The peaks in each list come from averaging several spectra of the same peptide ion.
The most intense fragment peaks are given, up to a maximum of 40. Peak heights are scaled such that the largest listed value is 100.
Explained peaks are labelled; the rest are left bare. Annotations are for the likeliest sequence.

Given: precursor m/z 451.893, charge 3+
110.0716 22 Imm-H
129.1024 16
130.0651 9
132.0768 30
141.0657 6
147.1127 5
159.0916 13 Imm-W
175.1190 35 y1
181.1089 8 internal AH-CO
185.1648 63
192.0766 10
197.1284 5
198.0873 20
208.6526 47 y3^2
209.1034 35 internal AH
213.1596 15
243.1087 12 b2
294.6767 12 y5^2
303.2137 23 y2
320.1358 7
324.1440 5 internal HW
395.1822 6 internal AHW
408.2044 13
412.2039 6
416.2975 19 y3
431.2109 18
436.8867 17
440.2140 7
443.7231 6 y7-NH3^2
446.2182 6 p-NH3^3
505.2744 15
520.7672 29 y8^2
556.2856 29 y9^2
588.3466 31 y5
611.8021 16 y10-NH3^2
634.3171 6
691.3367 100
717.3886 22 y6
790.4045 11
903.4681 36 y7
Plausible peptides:
#1 [Carbamidomethyl]-GQAHWEGDIKR, very strong, 99%
Modifications: carbamidomethylation on the N-terminus
Formula: C58H88N20O18
Monoisotopic mass: 1352.6585 Da
Intensity explained: 52%
Bond coverage: 8 of 10
Source protein: Peroxiredoxin OsmC (osmC, P0C0L2)
Protein positions: 7-17
Species: Escherichia coli
Residues whose order the peaks leave open: G1-Q2, G7-D8

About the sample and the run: This one is from Escherichia coli. Fragmentation: HCD.